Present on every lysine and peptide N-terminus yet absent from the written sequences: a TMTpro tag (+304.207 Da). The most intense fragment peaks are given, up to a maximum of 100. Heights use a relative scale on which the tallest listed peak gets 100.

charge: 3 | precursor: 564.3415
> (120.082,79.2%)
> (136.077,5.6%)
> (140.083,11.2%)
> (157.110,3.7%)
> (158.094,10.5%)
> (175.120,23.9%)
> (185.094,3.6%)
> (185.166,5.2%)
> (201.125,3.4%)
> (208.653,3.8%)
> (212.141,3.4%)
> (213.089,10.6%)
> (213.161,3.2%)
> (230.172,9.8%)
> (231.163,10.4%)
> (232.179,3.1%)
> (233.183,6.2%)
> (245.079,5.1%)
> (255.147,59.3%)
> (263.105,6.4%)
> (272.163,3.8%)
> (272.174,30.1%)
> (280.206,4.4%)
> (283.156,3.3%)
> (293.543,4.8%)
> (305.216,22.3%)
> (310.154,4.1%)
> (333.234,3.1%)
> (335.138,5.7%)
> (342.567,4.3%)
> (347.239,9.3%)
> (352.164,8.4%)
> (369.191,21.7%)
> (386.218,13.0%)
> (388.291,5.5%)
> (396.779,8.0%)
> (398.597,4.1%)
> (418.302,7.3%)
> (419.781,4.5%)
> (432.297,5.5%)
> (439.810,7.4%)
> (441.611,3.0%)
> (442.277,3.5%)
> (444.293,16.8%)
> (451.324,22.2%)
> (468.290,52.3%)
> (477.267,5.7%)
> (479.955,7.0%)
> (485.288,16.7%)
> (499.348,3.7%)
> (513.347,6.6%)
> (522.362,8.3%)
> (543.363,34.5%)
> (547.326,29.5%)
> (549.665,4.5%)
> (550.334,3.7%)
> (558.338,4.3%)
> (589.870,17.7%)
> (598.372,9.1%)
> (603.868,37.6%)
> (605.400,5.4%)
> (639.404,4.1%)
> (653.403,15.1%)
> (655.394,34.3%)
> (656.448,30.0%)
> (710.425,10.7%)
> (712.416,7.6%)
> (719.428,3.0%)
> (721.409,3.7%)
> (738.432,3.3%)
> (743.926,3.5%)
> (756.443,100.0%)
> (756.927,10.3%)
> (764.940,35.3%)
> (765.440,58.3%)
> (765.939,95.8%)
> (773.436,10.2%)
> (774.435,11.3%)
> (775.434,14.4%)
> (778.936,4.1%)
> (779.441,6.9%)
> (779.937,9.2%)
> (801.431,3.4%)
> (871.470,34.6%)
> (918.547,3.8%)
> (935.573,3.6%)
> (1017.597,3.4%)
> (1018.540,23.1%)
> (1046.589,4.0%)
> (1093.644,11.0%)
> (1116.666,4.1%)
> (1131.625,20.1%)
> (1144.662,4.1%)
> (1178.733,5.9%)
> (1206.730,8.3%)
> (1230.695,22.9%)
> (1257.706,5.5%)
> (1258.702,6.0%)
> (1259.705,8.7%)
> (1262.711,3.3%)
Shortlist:
1. RVLFDTGLVNPR, probability 0.99
Intensity explained: 58%; Bond coverage: 11 of 11; Source protein: Nidogen-1 (Nid1, P10493); Species: Mus musculus; Neutral mass: 1690.003 Da
Matched peaks: y1+ = 175.120; y2+ = 272.174; y3+ = 386.218; y4+ = 485.288; y5+ = 598.372; y6+ = 655.394; y7+ = 756.443; y8+ = 871.470; y9+ = 1018.540; y10+ = 1131.625; y11+ = 1230.695; b1++ = 231.163; b5+ = 935.573; b5++ = 468.290; b7+ = 1093.644; b7++ = 547.326; b8+ = 1206.730; b8++ = 603.868; b9++ = 653.403; b10++ = 710.425; y1-H2O+ = 157.110; y1-NH3+ = 158.094; y2-NH3+ = 255.147; y3-NH3+ = 369.191; y7-H2O+ = 738.432; b2-NH3+ = 543.363; b3-NH3+ = 656.448; b5-NH3+ = 918.547; a8+ = 1178.733; prec-H2O+++ = 558.338; internal VL-CO = 185.166; internal VL = 213.161; internal FD = 263.105; internal TGL = 272.163; immonium F = 120.082; whole tag = 305.216

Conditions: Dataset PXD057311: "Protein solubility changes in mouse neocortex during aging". This one is from Mus musculus. Conditions of this sample: run type: fraction series; material: neocortex; fraction: basic pH fraction 20. Cleavage enzyme: trypsin. Note that the data were acquired on Orbitrap Exploris 480 with HCD fragmentation.